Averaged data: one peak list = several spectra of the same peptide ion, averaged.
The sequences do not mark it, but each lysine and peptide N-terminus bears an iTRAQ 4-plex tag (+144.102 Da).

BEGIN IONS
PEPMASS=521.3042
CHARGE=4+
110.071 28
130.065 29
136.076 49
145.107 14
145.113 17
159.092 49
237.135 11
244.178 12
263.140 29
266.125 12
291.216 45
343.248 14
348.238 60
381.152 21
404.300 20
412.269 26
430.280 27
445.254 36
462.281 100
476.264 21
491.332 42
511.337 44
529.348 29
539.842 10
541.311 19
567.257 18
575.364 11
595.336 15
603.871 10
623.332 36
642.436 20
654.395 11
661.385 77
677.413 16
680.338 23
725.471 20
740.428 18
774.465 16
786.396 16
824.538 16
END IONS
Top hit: VVSVLTVVHQDWLNGK (0.99)
Modifications: only the fixed ones
Monoisotopic mass: 2081.1877 Da
Share of listed intensity explained: 64%
Fragment annotation:
291.216,y1 +K
348.238,y2 +G
462.281,y3 +N
575.364,y4 +L
244.178,b1 +V
343.248,b2 +V
430.280,b3 +S
529.348,b4 +V
642.436,b5 +L
539.842,b9^2+
603.871,b10^2+ +Q
661.385,b11^2+ +D
445.254,y3-17
412.269,b3-18
511.337,b4-18
725.471,b6-18
824.538,b7-18
237.135,int(VH)
266.125,int(HQ)
381.152,int(HQD)
110.071,immonium H
159.092,immonium W
145.107,cleaved tag

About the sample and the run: Sample organism: Plasmodium falciparum. Fragmentation = HCD.